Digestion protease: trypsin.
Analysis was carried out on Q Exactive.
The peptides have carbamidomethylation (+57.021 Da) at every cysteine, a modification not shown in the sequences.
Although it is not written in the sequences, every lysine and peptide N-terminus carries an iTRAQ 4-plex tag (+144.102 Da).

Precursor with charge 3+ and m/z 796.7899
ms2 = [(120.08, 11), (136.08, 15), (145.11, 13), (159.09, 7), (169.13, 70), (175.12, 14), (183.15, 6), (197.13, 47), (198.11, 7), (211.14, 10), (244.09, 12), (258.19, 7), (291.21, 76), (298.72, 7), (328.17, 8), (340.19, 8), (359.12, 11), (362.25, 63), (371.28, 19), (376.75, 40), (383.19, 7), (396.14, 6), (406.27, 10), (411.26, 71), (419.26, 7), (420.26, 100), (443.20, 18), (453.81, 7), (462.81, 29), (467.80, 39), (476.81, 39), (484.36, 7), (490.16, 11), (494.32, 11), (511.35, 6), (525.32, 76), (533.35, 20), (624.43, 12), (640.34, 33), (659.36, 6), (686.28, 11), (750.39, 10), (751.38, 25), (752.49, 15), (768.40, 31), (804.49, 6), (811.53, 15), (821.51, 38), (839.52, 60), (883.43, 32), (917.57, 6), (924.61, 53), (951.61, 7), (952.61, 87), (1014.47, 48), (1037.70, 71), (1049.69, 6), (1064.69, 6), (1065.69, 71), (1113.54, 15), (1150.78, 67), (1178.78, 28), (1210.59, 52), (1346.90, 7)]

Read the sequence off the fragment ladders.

Neutral mass 2387.348 Da (precursor m/z 796.7899, 3+).

y-ion ladder, read starting at the C-terminus, from H2O plus a proton (19.018):
y1 291.21: +272.19 = K(+144.10)
y2 362.25: +71.04 = A
y3 525.32: +163.07 = Y
y4 640.34: +115.02 = D
y5 768.40: +128.06 = Q
y6 883.43: +115.03 = D
y7 1014.47: +131.04 = M
y8 1113.54: +99.07 = V
y9 1210.59: +97.05 = P
What is left from the last y ion to MH+: 1177.77 = a gap of unknown composition

b ladder (N-terminus first), start = proton (1.007):
b? 511.35: +510.34 = a gap of unknown composition
b? 624.43: +113.08 = L/I
b? 752.49: +128.06 = Q
b? 839.52: +87.03 = S
b? 952.61: +113.09 = L/I
b? 1065.69: +113.08 = L/I
b? 1178.78: +113.09 = L/I

Sequence with mass gaps: <gap 510.34>LQSLLLPVMDQDYAK. L is written for L/I.

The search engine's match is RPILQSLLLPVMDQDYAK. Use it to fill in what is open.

Gap 510.34 -> [iTRAQ4plex]-RPI (510.340)
The whole peptide comes to 2387.349 Da, against 2387.348 measured.

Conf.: 99%
Marked peaks:
mz,ion
420.26,b6++
952.61,b7
291.21,y1
525.32,y3
1065.69,b8
1037.70,a8
411.26,b6-H2O++
169.13,internal-PV-CO
1150.78,a9
362.25,y2
839.52,b6
924.61,a7
1210.59,y9
1014.47,y7
197.13,internal-PV
376.75,b5++
476.81,b7++
467.80,b7-H2O++
821.51,b6-H2O
640.34,y4
883.43,y6
768.40,y5
1178.78,b9
751.38,y5-NH3
533.35,b8++
443.20,internal-PVMD
811.53,a6
1113.54,y8
752.49,b5
136.08,Y immonium
145.11,whole tag
244.09,internal-DQ
624.43,b4
359.12,internal-DQD
494.32,b3-NH3
490.16,internal-MDQD
686.28,internal-PVMDQD
750.39,y5-H2O
211.14,internal-PI
328.17,internal-PVM
183.15,internal-PI-CO
511.35,b3